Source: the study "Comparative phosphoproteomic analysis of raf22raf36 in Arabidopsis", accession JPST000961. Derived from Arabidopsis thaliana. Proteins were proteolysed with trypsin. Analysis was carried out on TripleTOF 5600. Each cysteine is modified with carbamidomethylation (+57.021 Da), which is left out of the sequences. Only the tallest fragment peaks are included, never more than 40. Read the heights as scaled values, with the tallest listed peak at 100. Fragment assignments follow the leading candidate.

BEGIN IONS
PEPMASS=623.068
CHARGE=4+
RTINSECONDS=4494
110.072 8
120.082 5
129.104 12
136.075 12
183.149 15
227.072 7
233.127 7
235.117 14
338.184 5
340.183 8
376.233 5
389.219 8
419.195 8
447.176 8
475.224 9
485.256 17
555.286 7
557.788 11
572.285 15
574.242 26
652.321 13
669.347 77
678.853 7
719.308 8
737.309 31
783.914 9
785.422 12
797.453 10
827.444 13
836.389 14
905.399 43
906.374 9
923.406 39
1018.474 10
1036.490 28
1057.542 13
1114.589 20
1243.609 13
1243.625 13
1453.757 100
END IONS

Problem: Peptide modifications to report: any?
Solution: No, none.

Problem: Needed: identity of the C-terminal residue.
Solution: R, arginine.

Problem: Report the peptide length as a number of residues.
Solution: 21 amino acid residues.

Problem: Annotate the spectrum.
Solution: 110.07 -> H immonium; 136.08 -> Y immonium; 235.12 -> int(PH); 338.18 -> y2; 340.18 -> int(PIE); 389.22 -> int(PYK); 485.26 -> y12+++; 557.79 -> y9++; 572.29 -> y4; 574.24 -> b5; 652.32 -> y5-NH3; 669.35 -> y5; 678.85 -> y11++; 719.31 -> b6-H2O; 737.31 -> b6; 783.91 -> y13++; 797.45 -> y6; 827.44 -> y14++; 836.39 -> b7; 905.40 -> b8-H2O; 906.37 -> b8-NH3; 923.41 -> b8; 1018.47 -> b9-H2O; 1036.49 -> b9; 1057.54 -> y8; 1114.59 -> y9; 1243.63 -> y10; 1453.76 -> y12

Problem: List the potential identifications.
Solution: KDQSDYVSIPIEGPYKPPHYR
Probability correct: 99%

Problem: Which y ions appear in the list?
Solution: y2, y4, y5, y6, y8, y9, y10, y11, y12, y13 and y14.

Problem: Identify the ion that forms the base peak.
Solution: The peak at m/z 1453.757 belongs to y12, i.e. the last 12 residues (PIEGPYKPPHYR), charge 1+.